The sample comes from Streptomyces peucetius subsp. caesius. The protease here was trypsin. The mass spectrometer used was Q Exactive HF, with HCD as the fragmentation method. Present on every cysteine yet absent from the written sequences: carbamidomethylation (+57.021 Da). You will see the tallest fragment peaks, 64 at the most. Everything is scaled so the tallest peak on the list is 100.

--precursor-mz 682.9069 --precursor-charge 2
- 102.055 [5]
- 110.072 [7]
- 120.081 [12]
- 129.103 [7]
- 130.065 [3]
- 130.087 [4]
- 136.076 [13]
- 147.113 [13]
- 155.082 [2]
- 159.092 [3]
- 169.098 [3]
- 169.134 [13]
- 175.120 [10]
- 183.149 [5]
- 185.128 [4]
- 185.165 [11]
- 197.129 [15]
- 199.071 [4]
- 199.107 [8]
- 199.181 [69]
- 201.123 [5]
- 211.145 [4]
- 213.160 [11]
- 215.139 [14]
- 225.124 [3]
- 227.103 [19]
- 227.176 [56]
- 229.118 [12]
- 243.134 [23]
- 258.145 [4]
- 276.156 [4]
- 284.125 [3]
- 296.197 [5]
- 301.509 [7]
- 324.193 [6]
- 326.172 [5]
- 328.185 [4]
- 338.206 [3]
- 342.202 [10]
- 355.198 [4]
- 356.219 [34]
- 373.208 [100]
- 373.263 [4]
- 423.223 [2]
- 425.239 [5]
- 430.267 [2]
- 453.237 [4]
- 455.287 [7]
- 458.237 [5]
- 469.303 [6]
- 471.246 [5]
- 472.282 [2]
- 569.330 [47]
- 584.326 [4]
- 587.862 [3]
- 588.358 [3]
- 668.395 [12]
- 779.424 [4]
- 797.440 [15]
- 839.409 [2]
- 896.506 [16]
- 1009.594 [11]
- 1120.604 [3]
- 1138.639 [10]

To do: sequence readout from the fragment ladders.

With a charge of 2+, the precursor at m/z 682.9069 amounts to 1363.799 Da as a neutral molecule.

y series (read from the C-terminus; start 19.018, water plus a proton):
y1 147.113: +128.095 = K
y2 276.156: +129.043 = E
y3 373.208: +97.052 = P
y4 472.282: +99.074 = V
y5 569.330: +97.048 = P
y6 668.395: +99.065 = V
y7 797.440: +129.045 = E
y8 896.506: +99.066 = V
y9 1009.594: +113.088 = L/I
y10 1138.639: +129.045 = E
Spacing between the final y ion and MH+: 226.17 = possibly L/I + L/I

Reading the b ions from the N-terminus, with a proton (1.007) as the start:
b2 227.176: +226.169 = possibly L/I + L/I
b3 356.219: +129.043 = E
b4 469.303: +113.084 = L/I

Partial sequence: {226.169}ELVEVPVPEK. I and L are not distinguished.

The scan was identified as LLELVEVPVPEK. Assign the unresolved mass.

226.169 Da is LL, whose residues add up to 226.168.
Peptide mass: 1363.796 Da (calculated).

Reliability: near certain
Fragment annotation: 147.113 is y1, 276.156 is y2, 373.208 is y3, 472.282 is y4, 569.330 is y5, 668.395 is y6, 797.440 is y7, 896.506 is y8, 1009.594 is y9, 1138.639 is y10, 227.176 is b2, 356.219 is b3, 469.303 is b4, 129.103 is y1-H2O, 130.087 is y1-NH3, 258.145 is y2-H2O, 355.198 is y3-H2O, 779.424 is y7-H2O, 338.206 is b3-H2O, 199.181 is a2, 169.134 is internal-VP-CO, 185.165 is internal-LV-CO, 197.129 is internal-VP, 199.107 is internal-PE-CO, 201.123 is internal-VE-CO, 213.160 is internal-LV, 215.139 is internal-LE-CO, 225.124 is internal-LE-H2O, 227.103 is internal-PE, 229.118 is internal-VE, 243.134 is internal-LE, 296.197 is internal-VPV, 324.193 is internal-ELV-H2O, 326.172 is internal-EVP, 328.185 is internal-VEV, 342.202 is internal-ELV, 423.223 is internal-PVPE, 425.239 is internal-VEVP, 455.287 is internal-LELV, 471.246 is internal-ELVE, 102.055 is Imm-E